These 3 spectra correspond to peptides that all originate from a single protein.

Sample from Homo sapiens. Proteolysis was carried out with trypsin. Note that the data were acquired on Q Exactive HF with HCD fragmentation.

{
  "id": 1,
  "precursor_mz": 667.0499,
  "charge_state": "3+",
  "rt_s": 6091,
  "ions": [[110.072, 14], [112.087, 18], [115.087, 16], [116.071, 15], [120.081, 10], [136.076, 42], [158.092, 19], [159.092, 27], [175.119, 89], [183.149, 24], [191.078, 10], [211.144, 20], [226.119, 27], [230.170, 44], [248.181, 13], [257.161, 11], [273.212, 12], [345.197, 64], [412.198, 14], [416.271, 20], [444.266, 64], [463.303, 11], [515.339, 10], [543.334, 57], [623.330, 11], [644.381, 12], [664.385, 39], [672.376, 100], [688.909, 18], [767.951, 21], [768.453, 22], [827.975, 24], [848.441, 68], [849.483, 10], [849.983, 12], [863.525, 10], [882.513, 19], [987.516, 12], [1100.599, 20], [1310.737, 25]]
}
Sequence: (+229.16)-DVVEPLLRPQWYVR
How sure: 0.99
Ion assignments: immonium R-NH3 at 112.087; immonium Y at 136.076; y1-NH3 at 158.092; immonium W at 159.092; y1 at 175.119; internal-PL-CO at 183.149; internal-PL at 211.144; internal-PQ at 226.119; whole tag at 230.170; y2-NH3 at 257.161; b1 at 345.197; internal-PQW at 412.198; a2 at 416.271; b2 at 444.266; a3 at 515.339; b3 at 543.334; y4 at 623.330; a4 at 644.381; y10^2 at 664.385; b4 at 672.376; b10^2 at 688.909; y13^2 at 827.975; y6 at 848.441; b6 at 882.513; y7-NH3 at 987.516; y8-NH3 at 1100.599; y10-NH3 at 1310.737

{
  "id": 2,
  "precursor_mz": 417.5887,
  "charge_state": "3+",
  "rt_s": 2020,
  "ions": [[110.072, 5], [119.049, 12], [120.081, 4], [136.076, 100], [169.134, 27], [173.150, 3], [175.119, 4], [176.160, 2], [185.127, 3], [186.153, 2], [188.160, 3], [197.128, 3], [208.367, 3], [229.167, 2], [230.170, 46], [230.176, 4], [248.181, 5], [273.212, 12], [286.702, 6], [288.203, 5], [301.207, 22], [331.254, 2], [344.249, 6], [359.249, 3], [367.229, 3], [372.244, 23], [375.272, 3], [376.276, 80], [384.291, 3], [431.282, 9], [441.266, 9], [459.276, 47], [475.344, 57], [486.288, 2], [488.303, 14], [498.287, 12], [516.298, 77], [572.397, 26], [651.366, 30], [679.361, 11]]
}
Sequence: (+229.16)-AASGYPVK(+229.16)
How sure: 0.99
Ion assignments: immonium Y at 136.076; internal-PV-CO at 169.134; internal-PV at 197.128; whole tag at 230.170; a1 at 273.212; y3^2 at 286.702; b1 at 301.207; a2 at 344.249; y1-NH3 at 359.249; b2 at 372.244; y1 at 376.276; a3 at 431.282; b3-H2O at 441.266; b3 at 459.276; y2 at 475.344; a4 at 488.303; b4-H2O at 498.287; b4 at 516.298; y3 at 572.397; a5 at 651.366; b5 at 679.361

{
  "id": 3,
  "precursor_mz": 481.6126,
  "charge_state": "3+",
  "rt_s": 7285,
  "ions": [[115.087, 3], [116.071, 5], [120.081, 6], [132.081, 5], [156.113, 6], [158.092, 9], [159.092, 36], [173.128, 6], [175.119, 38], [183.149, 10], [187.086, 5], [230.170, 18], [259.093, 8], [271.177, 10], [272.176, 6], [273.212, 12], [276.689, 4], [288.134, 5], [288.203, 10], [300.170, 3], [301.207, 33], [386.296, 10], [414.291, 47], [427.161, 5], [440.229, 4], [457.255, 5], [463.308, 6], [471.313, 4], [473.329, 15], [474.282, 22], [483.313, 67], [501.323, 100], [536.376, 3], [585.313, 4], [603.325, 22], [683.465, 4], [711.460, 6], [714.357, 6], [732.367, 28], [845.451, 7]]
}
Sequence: (+229.16)-ALSPLEEWLR
How sure: 0.99
Ion assignments: y1-NH3 at 158.092; immonium W at 159.092; y1 at 175.119; whole tag at 230.170; internal-EE at 259.093; y2-NH3 at 271.177; internal-WL-CO at 272.176; a1 at 273.212; y2 at 288.203; internal-WL at 300.170; b1 at 301.207; a2 at 386.296; b2 at 414.291; y3-NH3 at 457.255; a3 at 473.329; y3 at 474.282; b3-H2O at 483.313; b3 at 501.323; y4-H2O at 585.313; y4 at 603.325; a5 at 683.465; b5 at 711.460; y5-H2O at 714.357; y5 at 732.367; y6 at 845.451

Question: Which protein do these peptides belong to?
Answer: Valine--tRNA ligase (VARS1, P26640).

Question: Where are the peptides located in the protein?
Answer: ALSPLEEWLR (138-147), DVVEPLLRPQWYVR (668-681), AASGYPVK (1223-1230).

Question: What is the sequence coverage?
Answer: Residue count: 32 covered of 1264 total (3%).